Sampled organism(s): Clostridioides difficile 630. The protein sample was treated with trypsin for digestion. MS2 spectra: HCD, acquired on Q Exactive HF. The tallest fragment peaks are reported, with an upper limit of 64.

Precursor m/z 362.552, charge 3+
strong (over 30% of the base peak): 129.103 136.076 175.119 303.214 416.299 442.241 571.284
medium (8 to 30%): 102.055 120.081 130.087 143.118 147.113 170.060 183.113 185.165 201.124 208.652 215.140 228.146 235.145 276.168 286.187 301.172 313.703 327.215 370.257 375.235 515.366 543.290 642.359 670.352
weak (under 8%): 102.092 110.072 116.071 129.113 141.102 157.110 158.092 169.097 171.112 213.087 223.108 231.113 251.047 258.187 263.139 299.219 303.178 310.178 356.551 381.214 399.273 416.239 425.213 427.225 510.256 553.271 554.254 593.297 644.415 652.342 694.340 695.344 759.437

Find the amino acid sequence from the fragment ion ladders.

Precursor m/z 362.552, charge 3+, neutral mass 1084.634 Da.

y ladder (C-terminus first), start = water + proton (19.018):
y1 175.119: +156.101 = R
y2 303.214: +128.095 = K
y3 416.299: +113.085 = L/I
y4 515.366: +99.067 = V
y5 644.415: +129.049 = E
y6 759.437: +115.022 = D
Intact peptide (MH+) less the final y ion: 326.20 = residues not identified by this step

In the b series, reading runs from the N-terminus and begins at a proton (1.007):
b2 228.146: +227.139 = a gap, perhaps A + R, or L/I + N, or Q + V
b3 327.215: +99.069 = V
b4 442.241: +115.026 = D
b5 571.284: +129.043 = E
b6 670.352: +99.068 = V
Difference between MH+ less water and the last b ion: 397.28 = residues not identified by this step

These steps get as far as (227.139 Da)VDEVLKR, leaving the gaps open. L = Leu or Ile.

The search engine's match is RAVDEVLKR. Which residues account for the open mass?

227.139 Da is RA, whose residues add up to 227.138.
The peptide's calculated mass is 1084.635 Da.

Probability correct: 99%
Peak assignments: [(102.055, "imm(E)"), (129.113, "a1"), (143.118, "AV-CO internal"), (157.110, "y1-H2O"), (158.092, "y1-NH3"), (171.112, "AV internal"), (175.119, "y1"), (208.652, "y3²⁺"), (228.146, "b2"), (258.187, "y4²⁺"), (286.187, "y2-NH3"), (299.219, "a3"), (303.214, "y2"), (313.703, "y5-H2O²⁺"), (327.215, "b3"), (356.551, "parent-H2O³⁺"), (399.273, "y3-NH3"), (416.299, "y3"), (425.213, "b4-NH3"), (442.241, "b4"), (515.366, "y4"), (543.290, "a5"), (553.271, "b5-H2O"), (554.254, "b5-NH3"), (571.284, "b5"), (642.359, "a6"), (644.415, "y5"), (652.342, "b6-H2O"), (670.352, "b6"), (759.437, "y6")]